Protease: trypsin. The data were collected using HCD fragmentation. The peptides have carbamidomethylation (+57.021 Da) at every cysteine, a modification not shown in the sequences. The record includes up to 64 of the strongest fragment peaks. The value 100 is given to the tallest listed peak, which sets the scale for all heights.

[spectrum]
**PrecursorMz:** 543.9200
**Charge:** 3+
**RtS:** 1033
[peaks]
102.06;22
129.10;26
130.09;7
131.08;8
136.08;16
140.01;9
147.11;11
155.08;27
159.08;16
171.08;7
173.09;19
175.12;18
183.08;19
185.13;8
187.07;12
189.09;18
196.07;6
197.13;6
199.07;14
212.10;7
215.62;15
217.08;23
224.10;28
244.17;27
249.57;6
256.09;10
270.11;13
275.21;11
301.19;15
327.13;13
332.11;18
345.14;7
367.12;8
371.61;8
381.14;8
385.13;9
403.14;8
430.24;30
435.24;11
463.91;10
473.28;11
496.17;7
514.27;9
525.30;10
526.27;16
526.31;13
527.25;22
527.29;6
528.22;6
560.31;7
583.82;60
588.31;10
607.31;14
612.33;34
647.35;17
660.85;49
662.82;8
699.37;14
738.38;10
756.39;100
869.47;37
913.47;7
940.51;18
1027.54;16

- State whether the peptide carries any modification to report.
  The answer is no.

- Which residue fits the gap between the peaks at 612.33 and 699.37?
  Difference 87.04, in line with serine (S) (residue mass 87.03).

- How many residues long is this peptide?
  16 residues in total.

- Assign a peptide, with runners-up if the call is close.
  1. EASEDASALGSSSYKK (prob. 90%)

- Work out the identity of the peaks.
  756.39 (y7); 869.47 (y8); 612.33 (y5); 129.10 (y1-H2O); 102.06 (a1); 183.08 (b2-H2O); 173.09 (a2); 332.11 (int(SED)); 940.51 (y9); 136.08 (imm Y); 1027.54 (y10); 607.31 (y12²⁺); 699.37 (y6); 270.11 (b3-H2O); 147.11 (y1); 275.21 (y2); 435.24 (y8²⁺); 525.30 (y4); 738.38 (y7-H2O); 514.27 (y10²⁺); 662.82 (y13-H2O²⁺); 403.14 (int(ASED)); 345.14 (int(DASA)); 130.09 (y1-NH3)

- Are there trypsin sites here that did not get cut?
  Missed after K15; count 1.